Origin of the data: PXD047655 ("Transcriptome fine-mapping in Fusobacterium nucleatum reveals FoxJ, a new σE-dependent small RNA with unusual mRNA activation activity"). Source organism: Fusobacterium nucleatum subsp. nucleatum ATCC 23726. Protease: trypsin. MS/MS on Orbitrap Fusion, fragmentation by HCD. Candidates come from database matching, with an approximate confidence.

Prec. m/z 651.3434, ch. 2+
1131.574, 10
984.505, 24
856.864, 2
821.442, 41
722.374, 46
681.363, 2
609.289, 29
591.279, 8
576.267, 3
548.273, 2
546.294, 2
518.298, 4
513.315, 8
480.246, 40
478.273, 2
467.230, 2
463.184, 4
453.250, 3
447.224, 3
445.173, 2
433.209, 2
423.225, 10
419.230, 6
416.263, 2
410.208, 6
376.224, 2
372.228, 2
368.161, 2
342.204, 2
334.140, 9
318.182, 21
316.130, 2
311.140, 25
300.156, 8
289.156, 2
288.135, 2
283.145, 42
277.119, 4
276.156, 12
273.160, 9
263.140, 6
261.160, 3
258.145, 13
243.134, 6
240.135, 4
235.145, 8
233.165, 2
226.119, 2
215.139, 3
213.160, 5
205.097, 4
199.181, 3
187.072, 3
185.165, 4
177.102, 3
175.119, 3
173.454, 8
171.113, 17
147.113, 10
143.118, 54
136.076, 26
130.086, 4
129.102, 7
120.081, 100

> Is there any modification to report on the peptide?
The answer is no.

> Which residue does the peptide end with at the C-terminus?
K, that is, lysine.

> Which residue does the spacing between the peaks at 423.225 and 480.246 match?
Gap of 57.021 observed, consistent with residue mass 57.021 for glycine (G).

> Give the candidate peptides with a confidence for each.
1. GIFYVLEGFEK, probability 0.99

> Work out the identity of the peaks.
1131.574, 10 [y9]
984.505, 24 [y8]
856.864, 2 [?]
821.442, 41 [y7]
722.374, 46 [y6]
681.363, 2 [?]
609.289, 29 [y5]
591.279, 8 [y5-H2O]
576.267, 3 [?]
548.273, 2 [?]
546.294, 2 [?]
518.298, 4 [?]
513.315, 8 [?]
480.246, 40 [y4]
478.273, 2 [?]
467.230, 2 [?]
463.184, 4 [int(EGFE)]
453.250, 3 [?]
447.224, 3 [int(LEGF)]
445.173, 2 [?]
433.209, 2 [?]
423.225, 10 [y3]
419.230, 6 [?]
416.263, 2 [?]
410.208, 6 [int(FYV)]
376.224, 2 [int(YVL)]
372.228, 2 [?]
368.161, 2 [?]
342.204, 2 [int(VLE)]
334.140, 9 [int(EGF)]
318.182, 21 [b3]
316.130, 2 [int(EGF-H2O)]
311.140, 25 [int(FY)]
300.156, 8 [int(LEG)]
289.156, 2 [?]
288.135, 2 [?]
283.145, 42 [int(FY-CO)]
277.119, 4 [int(FE)]
276.156, 12 [y2]
273.160, 9 [?]
263.140, 6 [int(YV)]
261.160, 3 [int(IF)]
258.145, 13 [y2-H2O]
243.134, 6 [int(LE)]
240.135, 4 [?]
235.145, 8 [int(YV-CO)]
233.165, 2 [int(IF-CO)]
226.119, 2 [?]
215.139, 3 [int(LE-CO)]
213.160, 5 [int(VL)]
205.097, 4 [int(GF)]
199.181, 3 [?]
187.072, 3 [int(EG)]
185.165, 4 [int(VL-CO)]
177.102, 3 [int(GF-CO)]
175.119, 3 [?]
173.454, 8 [?]
171.113, 17 [b2]
147.113, 10 [y1]
143.118, 54 [a2]
136.076, 26 [immonium Y]
130.086, 4 [y1-NH3]
129.102, 7 [y1-H2O]
120.081, 100 [immonium F]